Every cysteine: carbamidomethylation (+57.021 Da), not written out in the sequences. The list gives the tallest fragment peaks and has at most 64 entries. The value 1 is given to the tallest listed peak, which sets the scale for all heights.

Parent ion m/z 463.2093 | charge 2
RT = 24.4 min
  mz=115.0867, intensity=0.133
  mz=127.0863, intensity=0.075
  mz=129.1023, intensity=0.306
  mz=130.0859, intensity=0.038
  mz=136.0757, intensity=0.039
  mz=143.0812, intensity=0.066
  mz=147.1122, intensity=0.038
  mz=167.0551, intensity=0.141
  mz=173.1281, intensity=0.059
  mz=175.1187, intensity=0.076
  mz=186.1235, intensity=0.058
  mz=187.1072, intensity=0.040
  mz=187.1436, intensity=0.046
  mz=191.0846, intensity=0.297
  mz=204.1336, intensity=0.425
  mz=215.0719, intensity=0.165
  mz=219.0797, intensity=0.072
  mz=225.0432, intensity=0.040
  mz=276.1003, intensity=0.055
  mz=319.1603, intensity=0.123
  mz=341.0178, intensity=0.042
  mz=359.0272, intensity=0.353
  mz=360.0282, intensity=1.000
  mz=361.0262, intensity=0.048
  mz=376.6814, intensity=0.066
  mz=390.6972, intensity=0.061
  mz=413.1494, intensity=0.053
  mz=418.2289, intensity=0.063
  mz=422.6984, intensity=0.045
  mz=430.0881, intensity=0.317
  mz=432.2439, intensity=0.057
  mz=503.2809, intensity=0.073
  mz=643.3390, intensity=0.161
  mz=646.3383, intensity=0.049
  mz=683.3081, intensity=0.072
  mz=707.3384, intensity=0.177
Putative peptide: M[Oxidation]AGM[Oxidation]AIDGK
ID confidence: 99%
Runners-up: nothing close
Chemical formula: C36H64N10O14S2; Monoisotopic mass: 924.4045 Da; Precursor error: -0.5 ppm; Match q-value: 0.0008; Precursor neutral mass: 924.404 Da
Peak assignments:
ion	m/z
y_2	204.1336
y_1-H2O	129.1023
a_2	191.0846
y_7	707.3384
y_7-CH4SO	643.3390
y_3	319.1603
y_5	503.2809
b_2	219.0797
y_2-H2O	186.1235
y_4	432.2439
b_3	276.1003
y_2-NH3	187.1072
y_1-NH3	130.0859
y_1	147.1122

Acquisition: Cleavage enzyme: trypsin. The instrument was Q Exactive HF.